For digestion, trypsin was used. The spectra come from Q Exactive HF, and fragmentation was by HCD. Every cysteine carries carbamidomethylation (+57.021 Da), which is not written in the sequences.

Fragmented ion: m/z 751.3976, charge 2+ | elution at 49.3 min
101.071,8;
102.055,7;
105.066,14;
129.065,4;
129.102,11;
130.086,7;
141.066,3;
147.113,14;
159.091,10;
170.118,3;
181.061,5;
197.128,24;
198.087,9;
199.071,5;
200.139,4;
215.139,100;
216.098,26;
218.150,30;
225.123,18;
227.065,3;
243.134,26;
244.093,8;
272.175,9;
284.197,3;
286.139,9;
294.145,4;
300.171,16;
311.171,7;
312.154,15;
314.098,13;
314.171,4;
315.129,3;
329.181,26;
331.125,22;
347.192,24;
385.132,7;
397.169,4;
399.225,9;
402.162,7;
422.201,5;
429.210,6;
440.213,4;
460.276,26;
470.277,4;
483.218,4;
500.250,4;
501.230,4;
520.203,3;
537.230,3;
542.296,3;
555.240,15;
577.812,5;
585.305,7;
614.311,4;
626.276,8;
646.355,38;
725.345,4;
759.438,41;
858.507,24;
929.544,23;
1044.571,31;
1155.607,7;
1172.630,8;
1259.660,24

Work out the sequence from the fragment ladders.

The neutral mass calculated from the precursor m/z 751.3976 and charge 2+ is 1500.781 Da.

y ions read from the C-terminal end; the starting point is water plus a proton (19.018):
y1 147.113: +128.095 = K
y2 218.150: +71.037 = A
y3 347.192: +129.042 = E
y4 460.276: +113.084 = L/I
y5 646.355: +186.079 = W
y6 759.438: +113.083 = L/I
y7 858.507: +99.069 = V
y8 929.544: +71.037 = A
y9 1044.571: +115.027 = D
y10 1172.630: +128.059 = Q
y11 1259.660: +87.030 = S
Interval from the last y ion to the full peptide (MH+): 242.13 = perhaps E + L/I, or K + N (order unknown)

b series, read from the N-terminus, starting from a proton (1.007):
b2 243.134: +242.127 = perhaps E + L/I, or K + N (order unknown)
b? 1155.607: +912.473 = a gap that this step does not resolve
From the last b ion to the whole peptide (MH+ - H2O): 328.17 = a gap that this step does not resolve

What the steps support is (242.127 Da)SQDAVLWLEAK; they leave the rest open. Any L could be I.

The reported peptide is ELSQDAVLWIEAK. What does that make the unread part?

The gap of 242.127 is EL, calculated 242.127.
Total: 1500.782 Da calculated, 1500.781 Da from the precursor.

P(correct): 99%
Marked peaks: 147.113 (y1); 218.150 (y2); 347.192 (y3); 460.276 (y4); 646.355 (y5); 759.438 (y6); 858.507 (y7); 929.544 (y8); 1044.571 (y9); 1172.630 (y10); 1259.660 (y11); 243.134 (b2); 1155.607 (b10); 129.102 (y1-H2O); 130.086 (y1-NH3); 200.139 (y2-H2O); 329.181 (y3-H2O); 577.812 (y10-H2O^2+); 225.123 (b2-H2O); 312.154 (b3-H2O); 440.213 (b4-H2O); 555.240 (b5-H2O); 626.276 (b6-H2O); 725.345 (b7-H2O); 102.055 (a1); 215.139 (a2); 198.087 (internal-SQ-H2O); 216.098 (internal-SQ); 244.093 (internal-QD); 272.175 (internal-LW-CO); 284.197 (internal-AVL); 286.139 (internal-DAV); 300.171 (internal-LW); 314.171 (internal-IEA); 315.129 (internal-QDA); 331.125 (internal-SQD); 399.225 (internal-DAVL); 402.162 (internal-SQDA); 429.210 (internal-WIE); 470.277 (internal-AVLW); 500.250 (internal-WIEA); 542.296 (internal-LWIE); 101.071 (imm. Q); 159.091 (imm. W)